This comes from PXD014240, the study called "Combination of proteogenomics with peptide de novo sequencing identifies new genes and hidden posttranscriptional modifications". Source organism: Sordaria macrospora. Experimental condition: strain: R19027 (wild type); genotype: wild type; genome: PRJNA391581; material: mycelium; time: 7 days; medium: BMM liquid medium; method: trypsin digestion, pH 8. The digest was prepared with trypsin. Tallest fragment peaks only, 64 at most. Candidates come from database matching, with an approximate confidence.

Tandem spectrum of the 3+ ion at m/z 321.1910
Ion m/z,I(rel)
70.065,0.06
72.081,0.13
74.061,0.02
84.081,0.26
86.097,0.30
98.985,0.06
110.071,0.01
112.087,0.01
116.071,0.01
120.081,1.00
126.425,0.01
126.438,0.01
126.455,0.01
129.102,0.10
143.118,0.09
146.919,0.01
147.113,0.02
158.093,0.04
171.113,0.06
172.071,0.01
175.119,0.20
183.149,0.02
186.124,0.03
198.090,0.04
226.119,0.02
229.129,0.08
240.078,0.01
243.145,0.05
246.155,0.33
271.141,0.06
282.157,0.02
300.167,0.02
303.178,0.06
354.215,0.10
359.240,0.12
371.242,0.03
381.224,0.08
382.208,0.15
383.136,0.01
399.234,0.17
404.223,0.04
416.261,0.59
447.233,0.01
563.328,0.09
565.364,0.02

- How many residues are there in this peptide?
  The peptide is 9 residues long.

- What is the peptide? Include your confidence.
  KNGVFGLAR 0.99

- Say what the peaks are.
  120.081: F immonium
416.261: y4
246.155: y2
86.097: L/I immonium
84.081: K-NH3 immonium
175.119: y1
399.234: b4
382.208: b4-NH3
72.081: V immonium
359.240: y3
143.118: internal GL-CO
563.328: y5
229.129: y2-NH3
381.224: b4-H2O
271.141: internal NGV
171.113: internal GL
243.145: b2
158.093: y1-NH3
371.242: a4
282.157: b3-H2O
300.167: b3
226.119: b2-NH3
112.087: R-NH3 immonium
172.071: internal NG

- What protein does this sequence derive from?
  Phosphoglucomutase (SMACR_04221, A0A8S8ZTC5), residues 315 to 323.